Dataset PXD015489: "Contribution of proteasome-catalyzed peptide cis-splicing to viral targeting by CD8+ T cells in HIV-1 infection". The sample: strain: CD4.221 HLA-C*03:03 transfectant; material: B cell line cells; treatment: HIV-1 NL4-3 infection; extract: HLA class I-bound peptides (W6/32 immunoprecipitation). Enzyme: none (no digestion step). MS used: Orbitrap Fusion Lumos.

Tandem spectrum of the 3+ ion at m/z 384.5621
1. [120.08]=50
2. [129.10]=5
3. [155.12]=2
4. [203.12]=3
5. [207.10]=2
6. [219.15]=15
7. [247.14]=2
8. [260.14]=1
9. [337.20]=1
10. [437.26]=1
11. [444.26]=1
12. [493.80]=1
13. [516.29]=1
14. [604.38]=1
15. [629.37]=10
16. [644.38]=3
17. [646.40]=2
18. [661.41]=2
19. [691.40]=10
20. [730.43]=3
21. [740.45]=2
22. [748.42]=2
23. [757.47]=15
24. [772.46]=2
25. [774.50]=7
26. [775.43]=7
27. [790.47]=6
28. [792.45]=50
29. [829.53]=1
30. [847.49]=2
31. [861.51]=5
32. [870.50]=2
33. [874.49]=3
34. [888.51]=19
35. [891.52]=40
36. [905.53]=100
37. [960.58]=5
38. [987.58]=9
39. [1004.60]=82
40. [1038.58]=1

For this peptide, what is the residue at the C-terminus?
Leucine or isoleucine, i.e. L/I.

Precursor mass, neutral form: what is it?
1150.664 Da; that is (m/z − 1.00728) times 3.

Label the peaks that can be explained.
y5 (646.40), y6 (774.50), y7 (905.53), y8 (1004.60), b2 (247.14), y5-NH3 (629.37), y6-NH3 (757.47), y7-NH3 (888.51), y7-H2O 2+ (444.26), y8-NH3 (987.58), y8-H2O 2+ (493.80), a2 (219.15), internal-MK (260.14), immonium F (120.08)

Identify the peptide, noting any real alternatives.
FVMKTRRTL (0.99)